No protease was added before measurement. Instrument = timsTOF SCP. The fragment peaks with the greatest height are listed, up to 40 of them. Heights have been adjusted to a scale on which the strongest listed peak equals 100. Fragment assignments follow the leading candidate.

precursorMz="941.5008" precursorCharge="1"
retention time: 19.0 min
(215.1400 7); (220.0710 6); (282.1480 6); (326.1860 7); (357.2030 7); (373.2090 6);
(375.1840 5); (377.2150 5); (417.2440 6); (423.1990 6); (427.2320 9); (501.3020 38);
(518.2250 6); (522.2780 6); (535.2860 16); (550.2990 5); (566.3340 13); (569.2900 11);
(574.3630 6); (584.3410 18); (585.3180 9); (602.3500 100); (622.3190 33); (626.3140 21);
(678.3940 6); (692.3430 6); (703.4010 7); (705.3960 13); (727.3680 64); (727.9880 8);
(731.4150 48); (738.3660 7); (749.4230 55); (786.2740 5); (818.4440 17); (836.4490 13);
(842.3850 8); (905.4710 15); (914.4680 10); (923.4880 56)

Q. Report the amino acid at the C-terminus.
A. Serine, i.e. S.

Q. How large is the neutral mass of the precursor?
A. (m/z − 1.00728) × 1 = 940.494 Da.

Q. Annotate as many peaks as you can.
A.
215.1400: b2
373.2090: b4
377.2150: int(KTF)
501.3020: b5
569.2900: y5
574.3630: a6
584.3410: b6-H2O
585.3180: b6-NH3
602.3500: b6
626.3140: y6
727.3680: y7
731.4150: b7-H2O
749.4230: b7
818.4440: b8-H2O
836.4490: b8
923.4880: precursor-H2O

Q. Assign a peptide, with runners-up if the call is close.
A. TITGKTFSS
Conf.: very high